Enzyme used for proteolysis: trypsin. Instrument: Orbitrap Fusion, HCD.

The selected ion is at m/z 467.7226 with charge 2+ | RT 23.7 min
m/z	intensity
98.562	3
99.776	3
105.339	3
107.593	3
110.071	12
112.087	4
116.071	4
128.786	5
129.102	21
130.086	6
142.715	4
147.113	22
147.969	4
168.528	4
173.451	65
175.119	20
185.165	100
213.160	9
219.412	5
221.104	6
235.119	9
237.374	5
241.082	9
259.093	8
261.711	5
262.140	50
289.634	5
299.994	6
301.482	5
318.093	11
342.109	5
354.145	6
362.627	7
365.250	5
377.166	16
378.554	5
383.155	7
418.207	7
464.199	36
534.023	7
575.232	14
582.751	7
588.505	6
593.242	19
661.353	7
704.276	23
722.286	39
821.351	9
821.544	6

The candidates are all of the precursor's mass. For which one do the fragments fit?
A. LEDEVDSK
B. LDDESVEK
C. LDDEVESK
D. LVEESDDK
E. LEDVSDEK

Select D (LVEESDDK). Matched b and y ions stand at 2 for A, 2 for B, 2 for C, 8 for D and 2 for E.

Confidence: very strong, 99%
Fragment ions: 185.165 [a2], 262.140 [y2], 722.286 [y6], 464.199 [y4], 704.276 [y6-H2O], 147.113 [y1], 129.102 [y1-H2O], 593.242 [y5], 377.166 [y3], 575.232 [y5-H2O], 318.093 [SDD internal], 213.160 [b2], 241.082 [EE-H2O internal], 821.351 [y7], 259.093 [EE internal], 130.086 [y1-NH3]